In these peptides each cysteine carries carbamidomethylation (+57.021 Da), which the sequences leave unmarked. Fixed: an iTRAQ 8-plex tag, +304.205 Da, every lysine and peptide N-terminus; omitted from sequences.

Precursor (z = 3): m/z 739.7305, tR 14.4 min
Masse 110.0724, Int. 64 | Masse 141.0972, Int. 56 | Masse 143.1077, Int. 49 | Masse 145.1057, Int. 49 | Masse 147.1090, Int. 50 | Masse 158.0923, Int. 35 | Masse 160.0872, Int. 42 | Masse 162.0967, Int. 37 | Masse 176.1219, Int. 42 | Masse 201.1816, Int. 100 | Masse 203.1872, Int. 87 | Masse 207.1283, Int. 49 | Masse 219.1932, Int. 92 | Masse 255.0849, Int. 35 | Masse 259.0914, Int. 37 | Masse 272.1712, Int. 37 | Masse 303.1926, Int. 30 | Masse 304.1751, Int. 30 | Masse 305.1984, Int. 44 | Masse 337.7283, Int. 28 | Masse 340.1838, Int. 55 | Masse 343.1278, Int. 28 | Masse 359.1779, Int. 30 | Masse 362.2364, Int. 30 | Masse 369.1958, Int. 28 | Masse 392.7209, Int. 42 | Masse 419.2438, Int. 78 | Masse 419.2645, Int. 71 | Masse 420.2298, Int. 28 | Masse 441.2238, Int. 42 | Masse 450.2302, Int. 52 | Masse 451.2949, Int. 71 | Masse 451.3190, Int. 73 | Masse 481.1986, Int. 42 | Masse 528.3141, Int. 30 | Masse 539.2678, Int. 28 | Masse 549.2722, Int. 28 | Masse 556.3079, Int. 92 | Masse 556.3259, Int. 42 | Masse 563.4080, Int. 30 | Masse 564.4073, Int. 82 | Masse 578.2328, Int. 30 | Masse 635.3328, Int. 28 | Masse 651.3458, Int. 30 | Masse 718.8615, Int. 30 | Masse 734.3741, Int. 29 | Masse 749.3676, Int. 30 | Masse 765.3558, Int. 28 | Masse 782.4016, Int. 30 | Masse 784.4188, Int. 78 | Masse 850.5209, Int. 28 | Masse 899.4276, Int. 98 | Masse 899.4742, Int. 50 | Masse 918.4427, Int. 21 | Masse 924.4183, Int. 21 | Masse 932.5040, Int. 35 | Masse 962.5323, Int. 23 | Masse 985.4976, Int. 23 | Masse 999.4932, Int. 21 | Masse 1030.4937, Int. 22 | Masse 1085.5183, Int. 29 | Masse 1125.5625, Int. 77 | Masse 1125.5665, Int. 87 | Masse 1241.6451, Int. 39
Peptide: NHLDDPEIESAQLK, 99%
Molecular formula: C82[13C]14H157N25[15N]2O32
Mass error: -9.1 ppm
Source protein: transaldolase (Ahy_B01g053827, A0A445ASR2)
Location: 270-283
Residues whose order the peaks leave open: N1-H2, L3-D4, P6-E7, I8-E9, S10-Q12
Annotation:
556.3079 → b2
564.4073 → y2
784.4188 → b4
1125.5625 → b7
451.3190 → y1
110.0724 → immonium H
450.2302 → b5++
392.7209 → b4++
441.2238 → b5-H2O++
718.8615 → b10-H2O++
528.3141 → a2
850.5209 → y5
962.5323 → y6-NH3

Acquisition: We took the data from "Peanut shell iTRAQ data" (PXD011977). The sample was sourced from Arachis hypogaea. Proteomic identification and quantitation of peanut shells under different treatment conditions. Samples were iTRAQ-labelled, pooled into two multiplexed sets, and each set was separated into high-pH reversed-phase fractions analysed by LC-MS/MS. Sample details: run type: fraction series; material: shell; extract: high-pH reversed-phase peptide fraction; itraq channels: mixed treatment conditions. Proteins were proteolysed with trypsin. Acquired on TripleTOF 5600.